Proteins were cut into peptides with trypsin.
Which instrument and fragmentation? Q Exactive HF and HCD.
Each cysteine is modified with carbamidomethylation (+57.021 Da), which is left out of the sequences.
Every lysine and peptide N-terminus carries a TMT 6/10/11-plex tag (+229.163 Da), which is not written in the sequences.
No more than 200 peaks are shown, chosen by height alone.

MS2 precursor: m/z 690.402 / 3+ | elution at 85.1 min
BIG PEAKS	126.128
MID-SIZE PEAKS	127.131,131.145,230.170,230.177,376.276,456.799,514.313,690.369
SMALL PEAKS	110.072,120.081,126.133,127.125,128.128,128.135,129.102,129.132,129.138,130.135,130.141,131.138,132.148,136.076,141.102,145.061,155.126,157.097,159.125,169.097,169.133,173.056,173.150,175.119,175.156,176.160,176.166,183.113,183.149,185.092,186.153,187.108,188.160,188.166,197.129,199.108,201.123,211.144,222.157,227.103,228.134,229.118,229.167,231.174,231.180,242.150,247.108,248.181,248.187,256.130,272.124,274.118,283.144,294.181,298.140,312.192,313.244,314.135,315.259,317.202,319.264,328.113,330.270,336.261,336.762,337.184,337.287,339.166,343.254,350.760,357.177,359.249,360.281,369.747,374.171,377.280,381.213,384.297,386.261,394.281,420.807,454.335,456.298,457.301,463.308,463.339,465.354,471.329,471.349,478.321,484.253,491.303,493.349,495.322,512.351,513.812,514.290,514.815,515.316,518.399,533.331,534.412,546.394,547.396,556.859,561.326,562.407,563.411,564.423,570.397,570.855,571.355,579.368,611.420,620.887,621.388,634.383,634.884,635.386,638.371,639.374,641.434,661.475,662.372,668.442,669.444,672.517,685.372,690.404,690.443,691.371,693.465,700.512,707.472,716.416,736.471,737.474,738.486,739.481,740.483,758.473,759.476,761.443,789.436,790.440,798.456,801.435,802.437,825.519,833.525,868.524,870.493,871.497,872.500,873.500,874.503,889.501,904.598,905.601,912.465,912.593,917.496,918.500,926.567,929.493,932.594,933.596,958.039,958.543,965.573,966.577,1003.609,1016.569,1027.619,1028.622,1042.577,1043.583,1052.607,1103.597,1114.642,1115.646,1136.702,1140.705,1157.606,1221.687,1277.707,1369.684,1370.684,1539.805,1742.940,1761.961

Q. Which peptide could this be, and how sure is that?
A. LKPDDIQYFDK
Posterior probability: 99%

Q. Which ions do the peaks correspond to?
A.
* 120.08 = imm(F)
* 126.13 = reporter ion
* 126.13 = reporter ion
* 127.13 = reporter ion
* 127.13 = reporter ion
* 128.13 = reporter ion
* 128.14 = reporter ion
* 129.13 = reporter ion
* 129.14 = reporter ion
* 130.14 = reporter ion
* 130.14 = reporter ion
* 131.14 = reporter ion
* 131.15 = reporter ion
* 132.15 = reporter ion M+1
* 136.08 = imm(Y)
* 230.17 = tag ion
* 231.17 = tag ion M+1
* 315.26 = a1
* 328.11 = PDD internal
* 343.25 = b1
* 350.76 = b2^2
* 357.18 = DIQ internal
* 359.25 = y1-NH3
* 376.28 = y1
* 377.28 = y1 M+1
* 456.80 = b4^2
* 457.30 = b4^2 M+1
* 491.30 = y2
* 514.31 = b5^2
* 514.82 = b5^2 M+1
* 515.32 = b5^2 M+2
* 570.86 = b6^2
* 571.36 = b6^2 M+1
* 634.88 = b7^2
* 635.39 = b7^2 M+1
* 638.37 = y3
* 639.37 = y3 M+1
* 672.52 = a2
* 685.37 = KPDD internal
* 690.40 = p^3
* 700.51 = b2
* 716.42 = b8^2
* 801.44 = y4
* 802.44 = y4 M+1
* 912.47 = y5-NH3
* 912.59 = b4
* 929.49 = y5
* 1027.62 = b5
* 1028.62 = b5 M+1
* 1042.58 = y6
* 1043.58 = y6 M+1
* 1140.71 = b6
* 1157.61 = y7
* 1369.68 = y9
* 1370.68 = y9 M+1

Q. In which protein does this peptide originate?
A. Splicing factor 3B subunit 1 (SF3B1, O75533), residues 467 to 477.

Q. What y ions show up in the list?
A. y1, y2, y3, y4, y5, y6, y7 and y9.